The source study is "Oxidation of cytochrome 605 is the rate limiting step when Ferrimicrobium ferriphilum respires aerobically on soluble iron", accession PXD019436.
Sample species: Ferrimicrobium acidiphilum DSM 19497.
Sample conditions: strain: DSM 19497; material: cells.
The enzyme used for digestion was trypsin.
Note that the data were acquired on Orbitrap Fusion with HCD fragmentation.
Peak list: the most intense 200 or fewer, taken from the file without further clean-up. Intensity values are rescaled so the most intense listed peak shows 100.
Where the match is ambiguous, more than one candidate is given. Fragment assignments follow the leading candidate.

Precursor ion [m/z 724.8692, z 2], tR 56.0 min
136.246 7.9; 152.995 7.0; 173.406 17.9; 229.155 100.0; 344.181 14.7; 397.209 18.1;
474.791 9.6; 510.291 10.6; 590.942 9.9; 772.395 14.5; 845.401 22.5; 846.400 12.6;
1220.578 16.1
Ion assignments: 229.155 is y2 | 344.181 is y3 | 845.401 is b8 | 1220.578 is b11 | 397.209 is int(LDPA) | 510.291 is int(PADLI) | 846.400 is b8 iso1
Suggested sequence: YGLDPADLIFDPL, strong, 90%
Modified residues: none; Elemental formula: C69H101N13O21; Theoretical neutral mass: 1447.7235 Da; Precursor error: +0.2 ppm; Backbone bonds with an ion: 3 of 12; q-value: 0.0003; From protein: Methionine synthase (metH, A0A0D8FYZ1); Residues: 492-504; Organism: Ferrimicrobium acidiphilum; Residues whose order the peaks leave open: Y1-L8, I9-F10, P12-L13